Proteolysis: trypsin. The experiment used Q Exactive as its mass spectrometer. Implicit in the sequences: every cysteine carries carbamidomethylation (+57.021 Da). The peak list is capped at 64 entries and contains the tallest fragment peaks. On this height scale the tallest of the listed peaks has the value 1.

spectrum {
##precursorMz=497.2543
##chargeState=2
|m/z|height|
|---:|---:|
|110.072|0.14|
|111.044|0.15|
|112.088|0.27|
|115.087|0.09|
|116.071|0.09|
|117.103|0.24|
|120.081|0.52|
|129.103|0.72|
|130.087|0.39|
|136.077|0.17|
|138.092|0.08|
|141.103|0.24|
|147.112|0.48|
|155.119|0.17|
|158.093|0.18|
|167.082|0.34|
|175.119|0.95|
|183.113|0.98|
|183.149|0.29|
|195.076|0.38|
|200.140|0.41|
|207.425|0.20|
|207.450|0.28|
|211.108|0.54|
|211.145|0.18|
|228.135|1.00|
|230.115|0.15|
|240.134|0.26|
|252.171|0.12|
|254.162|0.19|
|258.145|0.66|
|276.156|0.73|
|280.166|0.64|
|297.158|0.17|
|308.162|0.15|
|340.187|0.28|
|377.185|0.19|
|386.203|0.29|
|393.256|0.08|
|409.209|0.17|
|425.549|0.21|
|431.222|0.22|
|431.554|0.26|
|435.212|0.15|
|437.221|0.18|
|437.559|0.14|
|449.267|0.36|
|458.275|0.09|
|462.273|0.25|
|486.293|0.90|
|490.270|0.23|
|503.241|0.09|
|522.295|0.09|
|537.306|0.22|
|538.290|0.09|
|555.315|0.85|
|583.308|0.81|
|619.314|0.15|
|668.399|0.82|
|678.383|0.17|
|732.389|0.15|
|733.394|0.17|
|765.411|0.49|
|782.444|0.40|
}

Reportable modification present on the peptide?
Yes. To be listed: phosphorylation on S4.

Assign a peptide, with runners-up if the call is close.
{"LNIS[Phospho]PIEK": "secure"}

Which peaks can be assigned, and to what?
y1-H2O+ at 129.10, y1-NH3+ at 130.09, y1+ at 147.11, a2+ at 200.14, b2-NH3+ at 211.11, b2+ at 228.14, y2-H2O+ at 258.15, y2+ at 276.16, internal-PIE at 340.19, y4+ at 486.29, y5-H3PO4+ at 555.32, y6-H3PO4+ at 668.40, y7-H3PO4+ at 782.44